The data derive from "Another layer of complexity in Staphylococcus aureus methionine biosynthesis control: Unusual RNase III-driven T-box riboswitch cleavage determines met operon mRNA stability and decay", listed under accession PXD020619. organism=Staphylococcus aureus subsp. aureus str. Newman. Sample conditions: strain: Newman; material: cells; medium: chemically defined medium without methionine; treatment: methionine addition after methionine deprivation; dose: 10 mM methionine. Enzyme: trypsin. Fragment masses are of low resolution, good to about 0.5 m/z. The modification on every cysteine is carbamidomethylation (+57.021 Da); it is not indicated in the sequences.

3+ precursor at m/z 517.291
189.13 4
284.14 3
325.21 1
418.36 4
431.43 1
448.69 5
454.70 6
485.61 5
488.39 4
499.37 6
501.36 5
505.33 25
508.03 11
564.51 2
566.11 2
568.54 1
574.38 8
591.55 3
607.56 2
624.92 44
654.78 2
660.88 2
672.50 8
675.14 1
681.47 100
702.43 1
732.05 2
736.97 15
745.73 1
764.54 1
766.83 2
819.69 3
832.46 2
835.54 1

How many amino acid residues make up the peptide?
14 residues in total.

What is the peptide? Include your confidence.
STLTQALADKLNFK (firm, 99%)

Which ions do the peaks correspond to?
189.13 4 b2
284.14 3 b3-H2O
325.21 1 unassigned
418.36 4 y7(2+)
431.43 1 unassigned
448.69 5 unassigned
454.70 6 y12(3+)
485.61 5 unassigned
488.39 4 y13(3+)
499.37 6 unassigned
501.36 5 y9-H2O(2+)
505.33 25 unassigned
508.03 11 unassigned
564.51 2 unassigned
566.11 2 unassigned
568.54 1 unassigned
574.38 8 unassigned
591.55 3 unassigned
607.56 2 unassigned
624.92 44 y11(2+)
654.78 2 unassigned
660.88 2 unassigned
672.50 8 y12-H2O(2+)
675.14 1 unassigned
681.47 100 y12(2+)
702.43 1 unassigned
732.05 2 y13(2+)
736.97 15 unassigned
745.73 1 unassigned
764.54 1 unassigned
766.83 2 unassigned
819.69 3 unassigned
832.46 2 unassigned
835.54 1 y7

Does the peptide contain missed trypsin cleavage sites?
The peptide has 1, after K10.

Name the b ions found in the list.
b2.

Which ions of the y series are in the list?
y7, y11, y12 and y13.